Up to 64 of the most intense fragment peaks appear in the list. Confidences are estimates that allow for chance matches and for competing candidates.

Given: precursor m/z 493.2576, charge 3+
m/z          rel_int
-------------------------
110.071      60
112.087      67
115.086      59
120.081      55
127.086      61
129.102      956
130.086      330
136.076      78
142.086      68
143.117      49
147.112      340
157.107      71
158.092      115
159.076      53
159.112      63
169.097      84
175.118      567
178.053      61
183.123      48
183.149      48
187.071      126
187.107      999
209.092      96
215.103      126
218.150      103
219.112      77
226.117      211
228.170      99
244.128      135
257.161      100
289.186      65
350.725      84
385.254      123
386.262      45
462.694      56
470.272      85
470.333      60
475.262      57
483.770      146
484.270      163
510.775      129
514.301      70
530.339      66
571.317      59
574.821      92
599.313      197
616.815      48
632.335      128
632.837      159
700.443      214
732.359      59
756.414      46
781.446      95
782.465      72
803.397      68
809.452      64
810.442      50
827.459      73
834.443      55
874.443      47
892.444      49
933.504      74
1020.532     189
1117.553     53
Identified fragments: imm(R-NH3) (112.087), y1-H2O (129.102), y1-NH3 (130.086), imm(Y) (136.076), y1 (147.112), a2 (187.107), b2 (215.103), y2 (218.150), y3 (289.186), y9^2+ (510.775), y10^2+ (574.821), y11^2+ (632.335), y11^2+ M+1 (632.837), y7 (834.443), y8 (933.504)
Ranked matches:
  DVDKSVYRPEAAK (prob. 0.99)
Formula: C64H104N18O22 | Theoretical neutral mass: 1476.7573 Da | Cleavages seen: 8 of 12 | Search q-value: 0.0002 | From protein: Dienelactone hydrolase-like enzyme (NITMOv2_1414, A0A0K2GA41) | Measured neutral mass: 1476.751 Da
Likely interfering peptide: RALEEPIR (2+, m/z 492.28): y1 (175.118), y3 (385.254), b4 (470.272), b5 (599.313), b7 (809.452), y7 (827.459)

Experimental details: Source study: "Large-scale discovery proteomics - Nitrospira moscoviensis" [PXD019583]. The specimen is from Nitrospira moscoviensis. Recorded for this sample: run type: fraction series; strain: M-1; genome: NZ_CP011801.1; material: cells; medium: NOB mineral salts medium with nitrite; setting: membrane bioreactor, steady state; extract: soluble protein fraction, high pH reversed-phase fractionated; fraction: high pH fraction 2. Proteins were digested with trypsin. Mass spectrometer used: Q Exactive.